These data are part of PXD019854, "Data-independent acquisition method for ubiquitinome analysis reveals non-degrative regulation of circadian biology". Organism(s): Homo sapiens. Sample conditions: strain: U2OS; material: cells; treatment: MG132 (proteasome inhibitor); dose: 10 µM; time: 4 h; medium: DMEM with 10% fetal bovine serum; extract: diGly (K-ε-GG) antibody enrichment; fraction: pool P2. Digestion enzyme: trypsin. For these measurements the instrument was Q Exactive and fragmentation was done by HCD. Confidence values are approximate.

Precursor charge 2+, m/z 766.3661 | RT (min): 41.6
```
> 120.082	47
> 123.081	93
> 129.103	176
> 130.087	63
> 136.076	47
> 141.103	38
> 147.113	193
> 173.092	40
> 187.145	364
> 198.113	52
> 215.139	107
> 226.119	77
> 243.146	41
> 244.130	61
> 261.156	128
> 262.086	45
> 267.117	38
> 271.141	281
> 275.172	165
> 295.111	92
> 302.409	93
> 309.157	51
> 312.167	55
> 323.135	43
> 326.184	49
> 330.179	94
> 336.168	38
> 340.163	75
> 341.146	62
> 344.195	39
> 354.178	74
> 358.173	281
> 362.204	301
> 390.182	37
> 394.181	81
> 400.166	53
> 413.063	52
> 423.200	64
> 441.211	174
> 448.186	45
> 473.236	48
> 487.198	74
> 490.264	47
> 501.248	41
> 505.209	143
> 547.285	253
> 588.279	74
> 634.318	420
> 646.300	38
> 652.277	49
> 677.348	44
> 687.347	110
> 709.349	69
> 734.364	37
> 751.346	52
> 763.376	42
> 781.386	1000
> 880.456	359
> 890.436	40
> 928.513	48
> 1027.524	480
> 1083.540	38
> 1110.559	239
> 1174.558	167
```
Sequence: DK[GG]M[Oxidation]FVFSGQSGAK (99%)
Elemental formula: C66H102N18O22S | Theoretical neutral mass: 1530.7137 Da | Mass error: +2.6 ppm | Share of listed intensity explained: 70% | Backbone bonds with an ion: 10 of 12 | Precursor neutral mass: 1530.718 Da
Annotated peaks: 120.082 = immonium F, 129.103 = y1-H2O, 130.087 = y1-NH3, 147.113 = y1, 267.117 = internal-M[Oxidation]F-CO, 275.172 = y3, 295.111 = internal-M[Oxidation]F, 330.179 = a2, 340.163 = b2-H2O, 341.146 = b2-NH3, 344.195 = y4-H2O, 358.173 = b2, 362.204 = y4, 390.182 = internal-K[GG]M[Oxidation], 394.181 = internal-M[Oxidation]FV, 441.211 = b3-CH4SO, 473.236 = y5-NH3, 487.198 = b3-H2O, 490.264 = y5, 505.209 = b3, 547.285 = y6, 588.279 = b4-CH4SO, 634.318 = y7, 652.277 = b4, 687.347 = b5-CH4SO, 734.364 = prec-CH4SO^2, 751.346 = b5, 763.376 = y8-H2O, 781.386 = y8, 880.456 = y9, 1027.524 = y10, 1110.559 = y11-CH4SO, 1174.558 = y11